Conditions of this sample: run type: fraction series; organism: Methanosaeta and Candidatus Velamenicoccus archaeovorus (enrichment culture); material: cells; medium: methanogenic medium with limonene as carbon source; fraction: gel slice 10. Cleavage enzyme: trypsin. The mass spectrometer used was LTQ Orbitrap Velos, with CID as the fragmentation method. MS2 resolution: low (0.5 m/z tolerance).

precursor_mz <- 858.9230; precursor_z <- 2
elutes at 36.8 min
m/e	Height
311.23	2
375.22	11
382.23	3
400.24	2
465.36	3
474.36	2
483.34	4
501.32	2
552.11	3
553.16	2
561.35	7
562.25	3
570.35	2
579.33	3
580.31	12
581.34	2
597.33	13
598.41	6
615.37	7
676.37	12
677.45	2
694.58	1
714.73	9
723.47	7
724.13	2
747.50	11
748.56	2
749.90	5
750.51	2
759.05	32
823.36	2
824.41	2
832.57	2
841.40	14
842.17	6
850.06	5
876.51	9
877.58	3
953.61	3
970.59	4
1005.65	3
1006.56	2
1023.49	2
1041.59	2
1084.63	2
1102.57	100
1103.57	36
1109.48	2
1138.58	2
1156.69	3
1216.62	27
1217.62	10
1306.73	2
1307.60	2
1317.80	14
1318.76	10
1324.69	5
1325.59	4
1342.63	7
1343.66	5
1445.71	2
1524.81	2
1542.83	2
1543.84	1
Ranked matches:
1. SLAGATNPEEADSVSIR (confident)
Chemical formula: C70H117N21O29; Theoretical neutral mass: 1715.8326 Da; Error: -0.7 ppm; Bonds covered: 13 of 16; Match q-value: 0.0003
Fragment assignments: 1102.57 = y10; 1103.57 = y10 iso1; 759.05 = y15++; 1216.62 = y11; 1317.80 = y12; 841.40 = b9; 597.33 = b7-H2O; 676.37 = y6; 375.22 = y3; 747.50 = y7; 1217.62 = y11 iso1; 1318.76 = y12 iso1; 876.51 = y8; 615.37 = b7; 1342.63 = b14; 723.47 = y14++; 561.35 = y5; 1324.69 = b14-H2O; 1343.66 = b14 iso1; 749.90 = y15-H2O++; 850.06 = p-H2O++; 483.34 = b6-H2O; 970.59 = b10; 1156.69 = b12; 1005.65 = y9; 877.58 = y8 iso1; 382.23 = b5-H2O; 562.25 = y5 iso1; 1006.56 = y9 iso1; 1041.59 = b11; 400.24 = b5; 748.56 = y7 iso1; 501.32 = b6; 1445.71 = y14; 677.45 = y6 iso1; 1138.58 = b12-H2O; 1023.49 = b11-H2O; 474.36 = y4; 311.23 = b4-H2O; 1524.81 = b16-H2O; 1542.83 = b16; 1543.84 = b16 iso1